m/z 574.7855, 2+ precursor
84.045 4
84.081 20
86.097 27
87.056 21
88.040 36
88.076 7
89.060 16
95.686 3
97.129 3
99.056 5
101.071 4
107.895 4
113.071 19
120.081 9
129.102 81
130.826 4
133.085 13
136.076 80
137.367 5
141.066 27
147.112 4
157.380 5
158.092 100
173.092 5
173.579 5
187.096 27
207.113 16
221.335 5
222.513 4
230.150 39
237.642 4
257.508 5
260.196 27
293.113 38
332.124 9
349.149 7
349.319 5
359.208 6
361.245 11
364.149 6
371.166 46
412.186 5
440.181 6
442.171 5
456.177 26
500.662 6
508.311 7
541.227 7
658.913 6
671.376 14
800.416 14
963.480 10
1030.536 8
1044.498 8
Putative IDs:
#1 NAYEYFTKI (confidence 99%)
Mods: none; Molecular formula: C55H77N11O16; Theoretical neutral mass: 1147.5550 Da; Mass error: +1.3 ppm; Explained intensity: 47%; Bonds covered: 6 of 8; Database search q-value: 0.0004; Protein: Bcl-2 homologous antagonist/killer (BAK1, Q16611); Measured neutral mass: 1147.556 Da; Stretches of unproven order: N1-A2, K8-I9
Annotation: 158.092 -> a2; 136.076 -> imm(Y); 86.097 -> imm(L/I); 260.196 -> y2; 456.177 -> YEY internal; 87.056 -> a1; 84.081 -> imm(K-NH3); 671.376 -> y5; 800.416 -> y6; 361.245 -> y3; 963.480 -> y7; 120.081 -> imm(F); 332.124 -> b3-NH3; 508.311 -> y4; 349.149 -> b3; 541.227 -> EYFT internal; 440.181 -> EYF internal; 364.149 -> AYE internal; 412.186 -> YFT internal; 84.045 -> imm(E-H2O)

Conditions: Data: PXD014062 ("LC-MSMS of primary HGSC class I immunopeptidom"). Sample origin: Homo sapiens. Protease treatment was omitted before the peptides were measured. Instrument = Q Exactive HF.